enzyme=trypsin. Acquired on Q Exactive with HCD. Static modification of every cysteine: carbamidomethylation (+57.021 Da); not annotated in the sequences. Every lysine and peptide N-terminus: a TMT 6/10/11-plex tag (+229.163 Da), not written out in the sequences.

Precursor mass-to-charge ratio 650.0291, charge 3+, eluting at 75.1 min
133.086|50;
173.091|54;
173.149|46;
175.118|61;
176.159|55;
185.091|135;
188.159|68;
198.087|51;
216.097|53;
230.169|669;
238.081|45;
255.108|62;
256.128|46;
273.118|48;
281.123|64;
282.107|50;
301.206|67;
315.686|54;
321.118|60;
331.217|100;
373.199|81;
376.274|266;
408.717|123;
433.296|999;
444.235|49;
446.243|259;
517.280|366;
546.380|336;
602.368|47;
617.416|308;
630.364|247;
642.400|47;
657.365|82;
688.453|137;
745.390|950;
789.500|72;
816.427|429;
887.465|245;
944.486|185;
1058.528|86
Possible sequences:
1. TDALDAAGNTTAAIGK | 0.99
Mass error: -1.2 ppm
Backbone bonds with an ion: 15 of 15
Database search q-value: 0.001
Precursor neutral mass: 1947.065 Da
Order not fixed by the main ion series: none
What each peak is: 173.091 = TA internal; 198.087 = NT-H2O internal; 216.097 = NT internal; 230.169 = intact tag; 255.108 = GNT-H2O internal; 273.118 = GNT internal; 331.217 = b1; 376.274 = y1; 433.296 = y2; 446.243 = b2; 517.280 = b3; 546.380 = y3; 602.368 = a4; 617.416 = y4; 630.364 = b4; 688.453 = y5; 745.390 = b5; 789.500 = y6; 816.427 = b6; 887.465 = b7; 944.486 = b8; 1058.528 = b9